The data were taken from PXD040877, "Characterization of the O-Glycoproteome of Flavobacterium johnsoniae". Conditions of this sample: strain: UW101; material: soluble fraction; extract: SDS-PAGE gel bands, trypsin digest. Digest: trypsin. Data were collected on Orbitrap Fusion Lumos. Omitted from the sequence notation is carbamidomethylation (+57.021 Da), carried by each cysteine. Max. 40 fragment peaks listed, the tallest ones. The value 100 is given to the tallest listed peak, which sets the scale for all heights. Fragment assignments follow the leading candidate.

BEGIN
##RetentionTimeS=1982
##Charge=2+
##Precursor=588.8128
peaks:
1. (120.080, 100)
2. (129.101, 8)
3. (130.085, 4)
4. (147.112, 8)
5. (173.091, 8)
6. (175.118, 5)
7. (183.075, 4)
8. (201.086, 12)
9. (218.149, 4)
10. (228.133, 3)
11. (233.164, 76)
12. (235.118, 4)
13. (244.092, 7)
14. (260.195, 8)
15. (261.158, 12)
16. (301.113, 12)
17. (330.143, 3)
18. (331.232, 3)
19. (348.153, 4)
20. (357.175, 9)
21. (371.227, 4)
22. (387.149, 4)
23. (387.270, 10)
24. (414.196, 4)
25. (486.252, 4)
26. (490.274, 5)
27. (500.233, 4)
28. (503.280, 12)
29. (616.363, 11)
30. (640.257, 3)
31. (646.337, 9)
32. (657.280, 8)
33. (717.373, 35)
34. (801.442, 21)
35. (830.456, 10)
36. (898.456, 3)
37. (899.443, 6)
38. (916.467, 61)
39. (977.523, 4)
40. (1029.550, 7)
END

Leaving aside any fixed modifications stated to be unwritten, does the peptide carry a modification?
None to report.

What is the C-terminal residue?
Lysine, i.e. K.

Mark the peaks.
y1 147.112 | y2 260.195 | y4 503.280 | y5 616.363 | y7 801.442 | y8 916.467 | y9 1029.550 | b2 261.158 | y1-H2O 129.101 | y1-NH3 130.085 | y3-H2O 371.227 | y4-NH3 486.252 | y8-H2O 898.456 | y8-NH3 899.443 | a2 233.164 | int(IN) 228.133 | int(NE) 244.092 | int(DGQ) 301.113 | int(INE) 357.175 | int(LDGQ) 414.196 | imm. F 120.080

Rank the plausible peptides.
FLDGQINELK [firm, 99%]
Another precursor seems to contribute: EAFIAADELAK (2+), giving b2 201.086 | y2 218.149 | y3 331.232 | b3 348.153 | y6 646.337 | y7 717.373 | y8 830.456 | y9 977.523